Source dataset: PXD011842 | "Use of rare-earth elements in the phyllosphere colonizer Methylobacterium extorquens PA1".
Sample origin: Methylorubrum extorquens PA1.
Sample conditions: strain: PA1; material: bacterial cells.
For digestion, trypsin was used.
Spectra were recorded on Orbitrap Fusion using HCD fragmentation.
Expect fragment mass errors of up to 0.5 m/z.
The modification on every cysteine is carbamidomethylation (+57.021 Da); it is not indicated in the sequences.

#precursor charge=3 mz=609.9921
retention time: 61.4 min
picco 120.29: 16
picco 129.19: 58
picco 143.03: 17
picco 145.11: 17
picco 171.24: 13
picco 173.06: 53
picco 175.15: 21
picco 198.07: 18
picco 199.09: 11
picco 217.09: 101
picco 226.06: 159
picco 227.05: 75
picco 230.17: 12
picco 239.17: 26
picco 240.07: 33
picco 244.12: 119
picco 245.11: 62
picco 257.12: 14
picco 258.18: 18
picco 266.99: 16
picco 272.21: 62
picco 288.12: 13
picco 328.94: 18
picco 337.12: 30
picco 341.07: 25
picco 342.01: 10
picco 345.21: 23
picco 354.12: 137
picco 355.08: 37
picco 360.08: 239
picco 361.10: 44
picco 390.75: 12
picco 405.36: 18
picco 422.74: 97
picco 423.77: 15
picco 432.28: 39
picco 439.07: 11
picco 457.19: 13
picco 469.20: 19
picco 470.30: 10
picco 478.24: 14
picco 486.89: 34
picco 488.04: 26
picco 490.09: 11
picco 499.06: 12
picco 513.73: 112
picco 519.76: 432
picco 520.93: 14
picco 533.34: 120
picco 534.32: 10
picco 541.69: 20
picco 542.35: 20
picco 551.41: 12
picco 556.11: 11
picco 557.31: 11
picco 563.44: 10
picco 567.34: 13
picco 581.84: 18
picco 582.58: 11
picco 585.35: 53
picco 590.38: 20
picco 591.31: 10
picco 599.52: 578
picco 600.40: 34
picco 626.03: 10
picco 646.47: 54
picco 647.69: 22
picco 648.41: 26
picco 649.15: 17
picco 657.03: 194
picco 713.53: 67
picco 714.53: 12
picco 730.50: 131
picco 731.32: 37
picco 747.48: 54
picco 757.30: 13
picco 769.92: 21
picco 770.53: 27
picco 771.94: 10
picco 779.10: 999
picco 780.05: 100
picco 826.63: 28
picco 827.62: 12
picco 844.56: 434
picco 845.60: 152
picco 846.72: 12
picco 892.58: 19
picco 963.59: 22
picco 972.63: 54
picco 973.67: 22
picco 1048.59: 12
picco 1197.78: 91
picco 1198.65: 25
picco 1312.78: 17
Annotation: 173.06 [b2], 175.15 [y1], 217.09 [y4++], 244.12 [a3], 272.21 [b3], 345.21 [y3], 422.74 [y8++], 432.28 [y4], 486.89 [y9++], 513.73 [y14-H2O+++], 519.76 [y14+++], 533.34 [y5], 534.32 [y5 isotope], 599.52 [y11++], 646.47 [y6], 657.03 [y12++], 730.50 [y13++ or y7-NH3], 747.48 [y7], 779.10 [y14++], 826.63 [y8-H2O], 827.62 [y8-H2O isotope], 844.56 [y8], 845.60 [y8 isotope], 972.63 [y9], 973.67 [y9 isotope], 1197.78 [y11], 1198.65 [y11 isotope]
Proposed sequence: N(+0.98)GVPFDPQKPTITSGIR
P(correct): 95%
Monoisotopic mass: 1826.9527 Da
Bonds covered: 12 of 16
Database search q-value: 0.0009
Order not shown by the fragments: N1-G2, P4-F5, P7-Q8, G15-I16